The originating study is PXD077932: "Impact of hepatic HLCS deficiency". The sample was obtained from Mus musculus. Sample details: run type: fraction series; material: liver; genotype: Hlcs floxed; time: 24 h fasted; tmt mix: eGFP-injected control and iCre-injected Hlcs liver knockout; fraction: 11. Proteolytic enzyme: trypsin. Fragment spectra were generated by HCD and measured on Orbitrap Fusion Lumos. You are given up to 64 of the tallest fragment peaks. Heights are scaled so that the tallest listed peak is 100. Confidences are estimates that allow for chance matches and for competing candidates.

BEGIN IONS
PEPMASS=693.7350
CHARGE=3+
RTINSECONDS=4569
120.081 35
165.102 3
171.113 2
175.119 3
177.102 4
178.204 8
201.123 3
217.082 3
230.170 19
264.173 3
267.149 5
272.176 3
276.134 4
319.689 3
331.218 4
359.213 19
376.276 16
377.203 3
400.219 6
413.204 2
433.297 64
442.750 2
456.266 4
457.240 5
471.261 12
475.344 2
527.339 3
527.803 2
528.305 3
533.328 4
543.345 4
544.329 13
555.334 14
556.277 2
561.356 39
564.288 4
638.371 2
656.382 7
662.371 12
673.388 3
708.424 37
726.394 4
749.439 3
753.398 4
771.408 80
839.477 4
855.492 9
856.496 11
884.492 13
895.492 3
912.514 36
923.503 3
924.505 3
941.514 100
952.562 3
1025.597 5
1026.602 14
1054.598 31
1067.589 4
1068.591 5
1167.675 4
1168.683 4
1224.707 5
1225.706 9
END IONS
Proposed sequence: [+229.1629]-EPVTDIGLLGFFQGK[+229.1629]
Estimated probability: 99%
Modified residues: a TMT 6/10/11-plex tag on the N-terminus and a TMT 6/10/11-plex tag on K15; Elemental formula: C92[13C]8H157N19[15N]2O26; Explained intensity: 84%; Bonds covered: 14 of 14; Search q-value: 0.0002; Protein: Isochorismatase domain-containing protein 2B (Isoc2b, Q9DCC7); Residues: 186-200; Organism: Mus musculus; Precursor neutral mass: 2078.183 Da; Order not shown by the fragments: none
Assignments:
imm F: 120.081
int IG: 171.113
int VT: 201.123
int TD: 217.082
whole tag: 230.170
int FQ: 276.134
a1: 331.218
b1: 359.213
y1: 376.276
int PVTD: 413.204
y2: 433.297
b2: 456.266
a3: 527.339
y3-H2O: 543.345
y3-NH3: 544.329
b3: 555.334
y3: 561.356
b4-H2O: 638.371
b4: 656.382
y4: 708.424
b5-H2O: 753.398
b5: 771.408
y5: 855.492
a6: 856.496
b6: 884.492
y6-NH3: 895.492
y6: 912.514
b7-H2O: 923.503
b7-H2O+i: 924.505
b7: 941.514
y7: 1025.597
a8: 1026.602
b8: 1054.598
b9: 1167.675
b9+i: 1168.683
b10: 1224.707
Apparently also in the isolation window: [+229.1629]-FGVEHNVDIIFASFVR, 3+, precursor 693.71. Ions: y1 175.119, b3 533.328, b4 662.371, y6 726.394, y7 839.477, y8 952.562, y9 1067.589